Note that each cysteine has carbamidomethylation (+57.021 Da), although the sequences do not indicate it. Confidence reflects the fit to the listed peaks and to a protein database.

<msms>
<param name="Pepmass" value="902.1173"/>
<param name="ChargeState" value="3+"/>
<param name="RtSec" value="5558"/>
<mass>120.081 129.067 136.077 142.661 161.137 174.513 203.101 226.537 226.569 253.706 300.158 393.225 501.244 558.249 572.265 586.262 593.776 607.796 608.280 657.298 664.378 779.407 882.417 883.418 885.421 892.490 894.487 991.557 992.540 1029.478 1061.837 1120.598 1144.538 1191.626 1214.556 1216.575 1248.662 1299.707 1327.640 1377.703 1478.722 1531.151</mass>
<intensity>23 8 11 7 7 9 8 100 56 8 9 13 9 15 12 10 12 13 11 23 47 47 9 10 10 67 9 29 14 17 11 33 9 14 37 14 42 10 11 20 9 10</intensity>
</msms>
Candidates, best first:
* VYGEHAPGAFGGALEGAEVLDGTLFAR - near certain
Chemical formula: C122H182N32O38
Explained intensity: 58%
Cleavages seen: 15 of 26
Measured neutral mass: 2703.330 Da
Order not shown by the fragments: V1-H5, P7-A9, G22-L24, F25-R27
Fragment matches: immonium F = 120.081 | internal GA = 129.067 | immonium Y = 136.077 | internal LEG = 300.158 | y3 = 393.225 | b12 2+ = 572.265 | b5 = 586.262 | b6 = 657.298 | y6 = 664.378 | y7 = 779.407 | b9 = 882.417 | b9 isotope = 883.418 | y8 = 892.490 | y9 = 991.557 | b10 = 1029.478 | y10 = 1120.598 | y11 = 1191.626 | b13 = 1214.556 | y12 = 1248.662 | b14 = 1327.640 | y13 = 1377.703

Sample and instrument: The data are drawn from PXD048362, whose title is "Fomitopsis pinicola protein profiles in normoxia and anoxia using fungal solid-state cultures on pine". In terms of species, the sample is from Fomitopsis pinicola. The proteins underwent trypsin digestion. The instrument used was Orbitrap Exploris 480.